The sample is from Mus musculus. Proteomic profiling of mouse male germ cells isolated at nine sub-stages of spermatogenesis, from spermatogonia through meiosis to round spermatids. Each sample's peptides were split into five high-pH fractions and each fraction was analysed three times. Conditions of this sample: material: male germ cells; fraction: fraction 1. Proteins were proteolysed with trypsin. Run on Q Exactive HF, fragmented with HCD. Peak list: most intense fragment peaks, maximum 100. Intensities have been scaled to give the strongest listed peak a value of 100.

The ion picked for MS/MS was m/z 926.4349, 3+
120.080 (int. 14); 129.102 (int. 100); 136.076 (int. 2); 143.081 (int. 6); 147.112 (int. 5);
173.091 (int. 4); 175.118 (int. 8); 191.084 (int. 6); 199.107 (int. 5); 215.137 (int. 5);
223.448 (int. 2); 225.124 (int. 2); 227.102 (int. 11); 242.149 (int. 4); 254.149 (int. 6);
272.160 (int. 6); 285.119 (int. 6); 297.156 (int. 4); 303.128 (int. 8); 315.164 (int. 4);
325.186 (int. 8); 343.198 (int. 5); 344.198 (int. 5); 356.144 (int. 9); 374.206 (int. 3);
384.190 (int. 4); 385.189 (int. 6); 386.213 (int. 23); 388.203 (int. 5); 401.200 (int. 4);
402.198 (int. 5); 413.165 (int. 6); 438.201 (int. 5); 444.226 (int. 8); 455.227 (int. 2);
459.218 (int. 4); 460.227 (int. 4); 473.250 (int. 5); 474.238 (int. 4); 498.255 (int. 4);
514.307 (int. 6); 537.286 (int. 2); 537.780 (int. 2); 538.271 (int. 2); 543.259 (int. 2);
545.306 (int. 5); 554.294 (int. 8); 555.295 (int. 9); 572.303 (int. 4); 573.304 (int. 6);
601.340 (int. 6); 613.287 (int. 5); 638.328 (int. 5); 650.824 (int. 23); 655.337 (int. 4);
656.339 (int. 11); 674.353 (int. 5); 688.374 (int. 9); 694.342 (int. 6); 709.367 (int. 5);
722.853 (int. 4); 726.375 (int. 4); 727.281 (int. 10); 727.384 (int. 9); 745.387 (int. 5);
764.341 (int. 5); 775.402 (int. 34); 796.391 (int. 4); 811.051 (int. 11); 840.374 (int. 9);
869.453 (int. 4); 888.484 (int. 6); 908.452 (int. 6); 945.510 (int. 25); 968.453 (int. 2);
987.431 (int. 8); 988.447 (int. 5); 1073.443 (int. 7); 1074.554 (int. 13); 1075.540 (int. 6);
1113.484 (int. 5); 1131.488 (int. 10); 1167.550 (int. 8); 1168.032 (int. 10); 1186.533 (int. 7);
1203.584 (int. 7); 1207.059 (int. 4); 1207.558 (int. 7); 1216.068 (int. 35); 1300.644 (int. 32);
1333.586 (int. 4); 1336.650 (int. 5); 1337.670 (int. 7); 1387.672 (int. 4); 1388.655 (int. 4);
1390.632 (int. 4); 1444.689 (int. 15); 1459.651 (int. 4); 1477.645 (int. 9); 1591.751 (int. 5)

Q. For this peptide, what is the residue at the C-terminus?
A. Arginine (R).

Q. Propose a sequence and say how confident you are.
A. SMKPPGGESSDLFGSPEEGISSSKPNR
Probability correct: 99%

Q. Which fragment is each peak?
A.
120.080 immonium F
175.118 y1
191.084 a2
199.107 internal PE-CO
227.102 internal PE
356.144 internal PEE
386.213 y3
388.203 y7++
413.165 internal PEEG
444.226 b4
514.307 y4
537.780 y10++
601.340 y5
650.824 y12++
688.374 y6
694.342 y13++
722.853 y14++
775.402 y7
796.391 y15++
811.051 y24+++
888.484 y8
945.510 y9
1073.443 b11
1074.554 y10
1167.550 y23++
1186.533 b12
1203.584 y11
1207.059 y24-H2O++
1207.558 y24-NH3++
1216.068 y24++
1300.644 y12
1333.586 b13
1336.650 y26-H2O++
1387.672 y13
1390.632 b14
1444.689 y14
1459.651 b15-H2O
1477.645 b15
1591.751 y15